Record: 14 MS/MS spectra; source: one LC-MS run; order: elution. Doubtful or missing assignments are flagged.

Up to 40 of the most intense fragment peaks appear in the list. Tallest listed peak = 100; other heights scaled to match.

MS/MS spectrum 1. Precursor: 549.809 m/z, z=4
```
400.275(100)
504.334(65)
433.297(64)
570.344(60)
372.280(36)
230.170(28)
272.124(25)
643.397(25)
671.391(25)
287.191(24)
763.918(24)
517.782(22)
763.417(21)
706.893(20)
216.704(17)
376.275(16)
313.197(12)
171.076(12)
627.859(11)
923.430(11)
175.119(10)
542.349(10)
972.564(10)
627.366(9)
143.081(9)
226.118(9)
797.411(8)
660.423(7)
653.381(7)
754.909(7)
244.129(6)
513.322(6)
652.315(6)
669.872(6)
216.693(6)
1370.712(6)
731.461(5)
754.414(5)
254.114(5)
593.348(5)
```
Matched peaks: 400.275: b2, 504.334: y3, 433.297: y2, 372.280: a2, 230.170: tag ion, 643.397: y5-NH3, 287.191: b1, 376.275: y1, 143.081: internal AA, 226.118: internal PGA, 660.423: y5, 731.461: y6
Suggested sequence: (tmt)-GLPGTPGMSGRPGAAGVAGK(tmt)
Posterior probability: 90%
Modified residues: a TMT 6/10/11-plex tag on the N-terminus and a TMT 6/10/11-plex tag on K20
Formula: C89[13C]8H164N26[15N]2O27S
Monoisotopic mass: 2195.2251 Da
Share of listed intensity explained: 51%
Residues the ladder does not order: P3-A14, G16-V17

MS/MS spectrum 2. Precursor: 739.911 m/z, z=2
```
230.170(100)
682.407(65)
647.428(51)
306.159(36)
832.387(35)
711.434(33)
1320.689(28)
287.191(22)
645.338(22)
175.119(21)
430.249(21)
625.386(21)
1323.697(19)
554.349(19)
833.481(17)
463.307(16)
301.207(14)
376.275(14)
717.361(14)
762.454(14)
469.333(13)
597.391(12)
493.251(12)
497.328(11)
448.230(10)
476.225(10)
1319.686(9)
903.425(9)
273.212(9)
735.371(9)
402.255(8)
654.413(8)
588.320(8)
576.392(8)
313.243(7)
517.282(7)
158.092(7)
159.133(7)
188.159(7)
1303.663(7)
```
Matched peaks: 230.170: tag ion, 647.428: y4, 832.387: b6, 430.249: b2, 463.307: y2, 301.207: b1, 376.275: y1, 717.361: b5, 762.454: y5, 903.425: b7, 273.212: a1, 402.255: a2, 588.320: b4, 576.392: y3, 517.282: b3
Suggested sequence: (tmt)-AESAEN(deam)ALSK(tmt)
Posterior probability: 99%
Modified residues: a TMT 6/10/11-plex tag on the N-terminus, deamidation on N6 and a TMT 6/10/11-plex tag on K10
Formula: C57[13C]8H109N13[15N]2O23
Monoisotopic mass: 1477.8030 Da
Share of listed intensity explained: 43%
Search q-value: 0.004
Residues the ladder does not order: none

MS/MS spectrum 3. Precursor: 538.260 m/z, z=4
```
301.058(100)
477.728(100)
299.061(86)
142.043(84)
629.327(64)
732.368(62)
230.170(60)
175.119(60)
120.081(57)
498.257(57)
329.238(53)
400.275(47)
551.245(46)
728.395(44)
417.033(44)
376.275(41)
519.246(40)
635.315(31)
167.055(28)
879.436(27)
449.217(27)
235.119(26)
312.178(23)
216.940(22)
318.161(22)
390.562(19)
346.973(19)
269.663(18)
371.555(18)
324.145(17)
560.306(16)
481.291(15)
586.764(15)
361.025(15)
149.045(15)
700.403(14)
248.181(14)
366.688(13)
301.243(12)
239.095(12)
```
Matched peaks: 732.368: y5, 230.170: tag ion, 175.119: y1, 120.081: imm F, 498.257: y3, 635.315: y4, 879.436: y6, 312.178: y2, 318.161: y4++, 366.688: y5++
Suggested sequence: (tmt)-PC(cam)C(cam)VHGM(ox)AIFPHWHR
Posterior probability: 80%
Could also be: (tmt)-P(ox)C(cam)C(cam)VHGMAIFPHWHR - 5%
Same sequence; the site is what is uncertain.

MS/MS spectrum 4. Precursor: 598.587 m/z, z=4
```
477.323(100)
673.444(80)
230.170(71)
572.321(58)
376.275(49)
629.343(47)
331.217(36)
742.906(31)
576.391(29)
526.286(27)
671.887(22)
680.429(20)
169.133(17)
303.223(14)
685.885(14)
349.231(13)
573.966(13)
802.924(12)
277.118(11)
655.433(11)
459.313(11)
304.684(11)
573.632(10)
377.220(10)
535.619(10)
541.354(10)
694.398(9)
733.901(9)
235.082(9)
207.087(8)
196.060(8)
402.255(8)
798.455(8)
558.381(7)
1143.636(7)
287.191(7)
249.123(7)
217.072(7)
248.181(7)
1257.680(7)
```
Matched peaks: 477.323: y2, 673.444: y4, 230.170: tag ion, 572.321: b8++, 376.275: y1, 629.343: b9++, 331.217: b1, 742.906: b11++, 576.391: y3, 680.429: b4-NH3, 303.223: a1, 685.885: b10++, 349.231: b4++, 573.966: b13+++ 13C, 802.924: b12-NH3++, 655.433: y4-H2O, 459.313: y2-H2O, 573.632: b13+++, 377.220: y5-NH3++, 541.354: b3, 733.901: b11-H2O++, 235.082: internal HN(-nh3), 207.087: internal HN(-nh3)-CO, 558.381: y3-H2O, 1143.636: b8, 1257.680: b9
Suggested sequence: (tmt)-TPLRPFSDNINHN(-nh3)PVTK(tmt)
Posterior probability: 45%
Could also be: (tmt)-TPLRPFSDNIN(-nh3)HNPVTK(tmt) - 20%
Same sequence; the site is what is uncertain.

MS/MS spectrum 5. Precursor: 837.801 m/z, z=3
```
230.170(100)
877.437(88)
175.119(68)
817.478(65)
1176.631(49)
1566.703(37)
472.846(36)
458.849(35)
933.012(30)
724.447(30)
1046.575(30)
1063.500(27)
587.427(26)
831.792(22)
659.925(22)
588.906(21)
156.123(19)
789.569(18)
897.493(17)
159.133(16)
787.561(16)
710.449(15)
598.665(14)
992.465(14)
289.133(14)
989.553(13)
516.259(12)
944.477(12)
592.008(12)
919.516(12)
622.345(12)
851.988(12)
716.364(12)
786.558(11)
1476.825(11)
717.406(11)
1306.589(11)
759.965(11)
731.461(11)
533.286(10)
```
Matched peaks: 230.170: tag ion, 877.437: y7, 175.119: y1, 817.478: b8++, 1566.703: y13, 472.846: b2++, 933.012: b10++, 724.447: b6++, 1046.575: b12++, 1063.500: y9, 587.427: b1, 831.792: precursor-NH3+++, 659.925: b5++, 897.493: b9++, 992.465: y8, 289.133: y2-NH3, 989.553: b11++, 516.259: y4-NH3, 717.406: y6, 1306.589: y11, 759.965: b7++, 533.286: y4
Suggested sequence: (tmt)-K(tmt)K(tmt)PYNEADC(cam)AINLMR with an M+1 precursor
Posterior probability: 99%
Modified residues: a TMT 6/10/11-plex tag on the N-terminus, a TMT 6/10/11-plex tag on K1, a TMT 6/10/11-plex tag on K2 and carbamidomethylation on C9
Formula: C101[13C]12H187N26[15N]3O30S2
Monoisotopic mass: 2509.3754 Da
Share of listed intensity explained: 69%
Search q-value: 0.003
Residues the ladder does not order: P3-Y4, L13-M14

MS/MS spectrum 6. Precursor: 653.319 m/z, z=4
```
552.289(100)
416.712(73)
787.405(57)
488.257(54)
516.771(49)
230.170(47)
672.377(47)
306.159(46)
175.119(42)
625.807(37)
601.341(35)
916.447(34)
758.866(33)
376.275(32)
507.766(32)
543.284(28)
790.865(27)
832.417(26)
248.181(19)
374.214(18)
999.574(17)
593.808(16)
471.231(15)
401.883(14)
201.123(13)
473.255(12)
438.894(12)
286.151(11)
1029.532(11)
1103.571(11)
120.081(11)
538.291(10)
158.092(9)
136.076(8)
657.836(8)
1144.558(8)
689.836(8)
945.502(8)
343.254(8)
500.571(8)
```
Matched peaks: 552.289: b8++, 416.712: b5++, 787.405: y7, 488.257: y4, 516.771: b7++, 230.170: tag ion, 672.377: y6, 175.119: y1, 625.807: b9++, 601.341: y5, 916.447: y8, 507.766: b7-H2O++, 543.284: b8-H2O++, 790.865: b12++, 832.417: b5, 374.214: y3, 471.231: y4-NH3, 201.123: internal IS, 473.255: b6++, 286.151: y2-NH3, 1029.532: y9, 1103.571: b8, 158.092: y1-NH3, 1144.558: y10, 689.836: b10++, 945.502: b6
Suggested sequence: (tmt)-RMEADISAM(ox)QSDLEDAINAQR with an M+1 precursor
Posterior probability: 99%
Modified residues: a TMT 6/10/11-plex tag on the N-terminus and oxidation on M9
Formula: C102[13C]4H178N31[15N]O40S2
Monoisotopic mass: 2608.2424 Da
Share of listed intensity explained: 77%
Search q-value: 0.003
Residues the ladder does not order: R1-D5, A19-Q20

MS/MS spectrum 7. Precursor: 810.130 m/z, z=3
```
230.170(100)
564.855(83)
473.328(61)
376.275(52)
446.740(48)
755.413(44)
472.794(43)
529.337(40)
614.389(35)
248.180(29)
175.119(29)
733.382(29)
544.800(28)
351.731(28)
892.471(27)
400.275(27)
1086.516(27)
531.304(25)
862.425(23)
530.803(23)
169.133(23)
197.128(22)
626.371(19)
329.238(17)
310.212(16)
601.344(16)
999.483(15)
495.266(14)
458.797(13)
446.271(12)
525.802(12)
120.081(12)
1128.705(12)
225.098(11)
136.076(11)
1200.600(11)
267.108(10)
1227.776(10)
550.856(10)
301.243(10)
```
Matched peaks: 230.170: tag ion, 564.855: b6++, 472.794: b4++, 529.337: b5++, 614.389: b7++, 175.119: y1, 733.382: y7, 351.731: b2++, 1086.516: y10, 862.425: y8, 999.483: y9, 446.271: y4, 1128.705: b6, 1227.776: b7
Suggested sequence: (tmt)-K(tmt)DLELAVISHESAEASLR with an M+2 precursor
Posterior probability: 99%
Modified residues: a TMT 6/10/11-plex tag on the N-terminus and a TMT 6/10/11-plex tag on K1
Formula: C100[13C]8H182N26[15N]2O34
Monoisotopic mass: 2425.3582 Da
Share of listed intensity explained: 45%
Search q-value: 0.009
Residues the ladder does not order: K1-D2, L3-E4, S12-E14, A15-L17

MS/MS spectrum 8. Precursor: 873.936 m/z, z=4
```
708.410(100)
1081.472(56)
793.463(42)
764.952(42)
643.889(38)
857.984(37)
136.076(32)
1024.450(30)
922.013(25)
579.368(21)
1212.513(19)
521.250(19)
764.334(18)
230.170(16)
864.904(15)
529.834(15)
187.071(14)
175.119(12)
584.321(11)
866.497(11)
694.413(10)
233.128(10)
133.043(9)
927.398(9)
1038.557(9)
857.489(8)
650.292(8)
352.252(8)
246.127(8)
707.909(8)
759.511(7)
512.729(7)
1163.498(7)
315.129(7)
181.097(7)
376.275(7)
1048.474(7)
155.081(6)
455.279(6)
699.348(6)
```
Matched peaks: 708.410: b9++, 1081.472: y9, 793.463: b11++, 764.952: b10++, 643.889: b8++, 857.984: b12++, 136.076: imm Y, 1024.450: y8, 922.013: b13++, 579.368: b7++, 1212.513: y10, 521.250: y4, 764.334: y6, 230.170: tag ion, 529.834: b6++, 187.071: internal GE, 175.119: y1, 133.043: imm C(cam), 927.398: y7, 650.292: y5, 759.511: b3, 512.729: y8++, 315.129: internal GEQ, 155.081: internal GP
Suggested sequence: (tmt)-TK(tmt)APTTVEELGEQYC(cam)LMGPYNESC(cam)VR with an M+2 precursor
Posterior probability: 99%
Modified residues: a TMT 6/10/11-plex tag on the N-terminus, a TMT 6/10/11-plex tag on K2, carbamidomethylation on C15 and carbamidomethylation on C24
Formula: C144[13C]8H242N36[15N]2O49S3
Monoisotopic mass: 3489.6984 Da
Share of listed intensity explained: 81%
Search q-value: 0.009
Residues the ladder does not order: T1-A3, P4-T6, Y14-L16, S23-V25

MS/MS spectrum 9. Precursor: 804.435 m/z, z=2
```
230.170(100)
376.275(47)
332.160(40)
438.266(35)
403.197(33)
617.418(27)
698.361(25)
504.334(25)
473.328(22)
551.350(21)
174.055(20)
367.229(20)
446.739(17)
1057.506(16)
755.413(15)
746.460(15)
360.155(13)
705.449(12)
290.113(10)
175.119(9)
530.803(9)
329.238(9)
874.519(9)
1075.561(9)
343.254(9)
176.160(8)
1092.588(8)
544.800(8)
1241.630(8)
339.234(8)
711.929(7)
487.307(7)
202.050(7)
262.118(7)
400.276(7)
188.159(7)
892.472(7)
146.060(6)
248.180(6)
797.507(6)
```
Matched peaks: 230.170: tag ion, 438.266: b2, 698.361: y5, 551.350: b3, 367.229: b1, 1057.506: y8, 360.155: internal PFD, 175.119: y1, 1241.630: y10, 339.234: a1
Suggested sequence: (tmt)-HAIPFDVFNYR
Posterior probability: 98%
Modified residues: a TMT 6/10/11-plex tag on the N-terminus
Formula: C74[13C]4H111N18[15N]O18
Monoisotopic mass: 1606.8459 Da
Share of listed intensity explained: 38%
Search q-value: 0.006
Residues the ladder does not order: P4-D6, V7-Y10

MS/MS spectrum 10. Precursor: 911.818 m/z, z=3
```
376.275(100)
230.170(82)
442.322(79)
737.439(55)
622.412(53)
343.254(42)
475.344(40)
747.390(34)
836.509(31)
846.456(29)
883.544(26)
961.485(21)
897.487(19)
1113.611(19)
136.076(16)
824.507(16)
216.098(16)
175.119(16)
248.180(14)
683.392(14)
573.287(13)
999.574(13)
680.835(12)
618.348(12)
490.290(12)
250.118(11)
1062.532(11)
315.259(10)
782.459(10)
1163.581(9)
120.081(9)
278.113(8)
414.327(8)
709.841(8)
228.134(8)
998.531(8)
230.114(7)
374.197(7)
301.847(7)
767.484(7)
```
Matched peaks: 376.275: y1, 230.170: tag ion, 737.439: y4, 622.412: y3, 475.344: y2, 747.390: b4, 836.509: y5, 846.456: b5, 961.485: b6, 897.487: b6-CH4SO, 1113.611: y7, 136.076: imm Y, 216.098: internal TN, 683.392: b4-CH4SO, 999.574: y6, 618.348: b3, 490.290: b2, 250.118: internal NY-CO, 1062.532: b7, 782.459: b5-CH4SO, 1163.581: b8, 120.081: imm F, 278.113: internal NY, 228.134: internal IN, 998.531: b7-CH4SO, 230.114: internal TGA
Suggested sequence: (tmt)-M(ox)IQEVDTTNTGAINYVDFVK(tmt) with an M+1 precursor
Posterior probability: 98%
Modified residues: a TMT 6/10/11-plex tag on the N-terminus, oxidation on M1 and a TMT 6/10/11-plex tag on K20
Formula: C115[13C]8H196N26[15N]2O39S
Monoisotopic mass: 2731.4144 Da
Share of listed intensity explained: 71%
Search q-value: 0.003
Residues the ladder does not order: M1-I2, N9-I13

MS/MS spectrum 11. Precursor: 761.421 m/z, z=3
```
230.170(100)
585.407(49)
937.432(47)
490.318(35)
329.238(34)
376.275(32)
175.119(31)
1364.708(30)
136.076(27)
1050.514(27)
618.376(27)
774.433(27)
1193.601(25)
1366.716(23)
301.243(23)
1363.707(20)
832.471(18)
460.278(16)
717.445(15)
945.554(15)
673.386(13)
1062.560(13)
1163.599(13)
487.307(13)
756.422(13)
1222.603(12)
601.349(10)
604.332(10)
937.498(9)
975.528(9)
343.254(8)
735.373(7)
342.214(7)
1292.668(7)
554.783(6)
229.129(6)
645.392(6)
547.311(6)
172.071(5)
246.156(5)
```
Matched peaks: 230.170: tag ion, 490.318: y2, 376.275: y1, 136.076: imm Y, 618.376: y3, 774.433: b5, 832.471: y5, 717.445: y4, 945.554: y6, 673.386: b4, 487.307: b3, 756.422: b5-H2O, 1222.603: b9, 601.349: y3-NH3, 937.498: b6, 343.254: b1, 645.392: a4
Suggested sequence: (tmt)-IGSWTYNGNILDVQNK(tmt) with an M+2 precursor
Posterior probability: 99%
Modified residues: a TMT 6/10/11-plex tag on the N-terminus and a TMT 6/10/11-plex tag on K16
Formula: C97[13C]8H164N24[15N]2O30
Monoisotopic mass: 2279.2316 Da
Share of listed intensity explained: 47%
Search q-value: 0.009
Residues the ladder does not order: G2-S3, N7-N9

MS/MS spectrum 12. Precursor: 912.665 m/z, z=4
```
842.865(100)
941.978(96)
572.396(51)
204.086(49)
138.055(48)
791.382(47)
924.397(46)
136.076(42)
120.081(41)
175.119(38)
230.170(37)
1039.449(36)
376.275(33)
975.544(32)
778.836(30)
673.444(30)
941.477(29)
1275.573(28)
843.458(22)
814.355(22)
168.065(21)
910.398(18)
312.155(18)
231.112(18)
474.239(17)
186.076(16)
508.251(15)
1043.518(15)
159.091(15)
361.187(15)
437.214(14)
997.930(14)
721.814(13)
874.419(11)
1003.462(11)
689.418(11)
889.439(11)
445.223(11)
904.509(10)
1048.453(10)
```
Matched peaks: 842.865: b12++, 791.382: y6, 924.397: b13++, 136.076: imm Y, 120.081: imm F, 175.119: y1, 230.170: tag ion, 1039.449: b15-H2O++, 778.836: b10++, 1275.573: y12-CH4SO, 814.355: b11++, 508.251: y4, 159.091: imm W, 437.214: y3, 997.930: b14++, 721.814: b9++, 874.419: y7-CH4SO, 1003.462: y8-CH4SO, 889.439: b5, 445.223: b5++, 1048.453: b15++
Suggested sequence: (tmt)-IC(cam)RDDYTC(cam)ENAGYFTVLGGSAEM(ox)PWAFDR with an M+1 precursor
Posterior probability: 90%
Modified residues: a TMT 6/10/11-plex tag on the N-terminus, carbamidomethylation on C2, carbamidomethylation on C8 and oxidation on M23
Formula: C156[13C]4H233N40[15N]O51S3
Monoisotopic mass: 3645.6166 Da
Share of listed intensity explained: 52%
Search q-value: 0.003
Residues the ladder does not order: I1-D5, Y6-E9, V16-M23, P24-W25, F27-D28

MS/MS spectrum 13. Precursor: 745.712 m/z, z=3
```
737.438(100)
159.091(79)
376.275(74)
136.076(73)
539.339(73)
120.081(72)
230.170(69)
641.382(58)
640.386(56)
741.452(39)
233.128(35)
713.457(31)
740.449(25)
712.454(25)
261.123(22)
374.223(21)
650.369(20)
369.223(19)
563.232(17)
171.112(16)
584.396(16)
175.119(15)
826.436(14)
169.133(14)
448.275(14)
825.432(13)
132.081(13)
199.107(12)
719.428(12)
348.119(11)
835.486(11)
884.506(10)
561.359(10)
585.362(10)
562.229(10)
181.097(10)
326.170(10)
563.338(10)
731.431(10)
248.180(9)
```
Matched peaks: 737.438: y4, 376.275: y1, 136.076: imm Y, 539.339: y2, 120.081: imm F, 230.170: tag ion, 640.386: y3, 369.223: y4++, 171.112: internal PT-CO, 199.107: internal PT, 719.428: y4-H2O, 884.506: y5, 181.097: internal PT-H2O, 326.170: internal PVE
Suggested sequence: NGPVEAAFTVYSDFPTYK(tmt)
Posterior probability: 90%
Modified residues: a TMT 6/10/11-plex tag on K18
Formula: C102[13C]4H152N21[15N]O31
Monoisotopic mass: 2234.1098 Da
Share of listed intensity explained: 52%
Residues the ladder does not order: N1-D13

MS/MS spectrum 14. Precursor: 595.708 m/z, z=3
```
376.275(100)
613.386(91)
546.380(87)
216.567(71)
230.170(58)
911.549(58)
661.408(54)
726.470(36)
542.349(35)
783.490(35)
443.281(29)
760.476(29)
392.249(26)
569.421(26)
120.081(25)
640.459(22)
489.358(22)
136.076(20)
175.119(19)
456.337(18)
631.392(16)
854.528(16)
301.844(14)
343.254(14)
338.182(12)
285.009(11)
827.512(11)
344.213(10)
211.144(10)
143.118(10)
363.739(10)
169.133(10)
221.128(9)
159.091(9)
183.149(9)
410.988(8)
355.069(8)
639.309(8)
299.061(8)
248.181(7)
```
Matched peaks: 376.275: y1, 613.386: b4, 546.380: y3, 230.170: tag ion, 911.549: b8, 661.408: y4, 726.470: b5, 542.349: b3, 783.490: b6, 443.281: b2, 760.476: y5, 489.358: y2, 854.528: b7, 344.213: b1
Suggested sequence: (tmt)-NVVAIGAGIVDGIK(tmt) with an M+1 precursor
Posterior probability: 99%
Modified residues: a TMT 6/10/11-plex tag on the N-terminus and a TMT 6/10/11-plex tag on K14
Formula: C75[13C]8H144N18[15N]2O22
Monoisotopic mass: 1783.0973 Da
Share of listed intensity explained: 62%
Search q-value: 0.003
Residues the ladder does not order: none

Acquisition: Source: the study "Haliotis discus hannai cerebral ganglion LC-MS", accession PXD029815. The specimen is from Haliotis discus hannai. The sample: run type: fraction series; material: cerebral ganglion; time of day: 00:00 (group D) and 12:00 (group L) mixed in TMT set. The protein sample was treated with trypsin for digestion. Fragmentation by HCD; spectra measured on LTQ FT.